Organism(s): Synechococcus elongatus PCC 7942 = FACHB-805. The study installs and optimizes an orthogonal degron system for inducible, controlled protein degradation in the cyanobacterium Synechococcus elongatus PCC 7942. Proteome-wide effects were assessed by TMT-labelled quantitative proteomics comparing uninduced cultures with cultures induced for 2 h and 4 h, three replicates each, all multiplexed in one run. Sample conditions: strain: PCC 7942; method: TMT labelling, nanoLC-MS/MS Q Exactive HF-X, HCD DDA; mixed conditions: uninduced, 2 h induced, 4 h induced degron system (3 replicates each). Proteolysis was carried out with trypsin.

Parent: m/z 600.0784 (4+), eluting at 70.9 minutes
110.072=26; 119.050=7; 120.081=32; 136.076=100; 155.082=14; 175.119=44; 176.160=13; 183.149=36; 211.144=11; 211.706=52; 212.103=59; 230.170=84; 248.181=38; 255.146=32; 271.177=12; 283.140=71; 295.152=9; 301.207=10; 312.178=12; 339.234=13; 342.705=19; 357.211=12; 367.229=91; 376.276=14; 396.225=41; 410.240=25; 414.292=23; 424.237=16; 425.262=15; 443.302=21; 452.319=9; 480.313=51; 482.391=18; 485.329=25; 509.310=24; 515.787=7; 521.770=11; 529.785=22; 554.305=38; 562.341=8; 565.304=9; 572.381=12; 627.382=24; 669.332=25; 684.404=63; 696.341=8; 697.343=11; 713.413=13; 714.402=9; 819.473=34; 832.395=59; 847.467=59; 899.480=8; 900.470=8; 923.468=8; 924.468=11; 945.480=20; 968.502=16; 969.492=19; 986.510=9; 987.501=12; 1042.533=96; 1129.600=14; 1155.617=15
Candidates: {"[TMT6plex]-HIFGYPGGAILPIYDELHR": "99%"}
Modifications: a TMT 6/10/11-plex tag on the N-terminus; Calculated mass: 2396.2844 Da; Matched intensity: 73%; Cleavages seen: 16 of 18; Measured neutral mass: 2396.284 Da; Residues whose order the peaks leave open: P6-G8
Peak assignments: 175.119 y1 | 312.178 y2 | 425.262 y3 | 554.305 y4 | 669.332 y5 | 832.395 y6 | 945.480 y7 | 1042.533 y8 | 521.770 y8++ | 1155.617 y9 | 367.229 b1 | 480.313 b2 | 627.382 b3 | 684.404 b4 | 342.705 b4++ | 847.467 b5 | 424.237 b5++ | 529.785 b8++ | 1129.600 b9 | 565.304 b9++ | 295.152 y2-NH3 | 339.234 a1 | 452.319 a2 | 819.473 a5 | 155.082 PG internal | 183.149 LP-CO internal | 211.144 LP internal | 212.103 PGG internal | 283.140 PGGA internal | 396.225 PGGAI internal | 509.310 PGGAIL internal | 110.072 imm. H | 120.081 imm. F | 136.076 imm. Y | 230.170 intact tag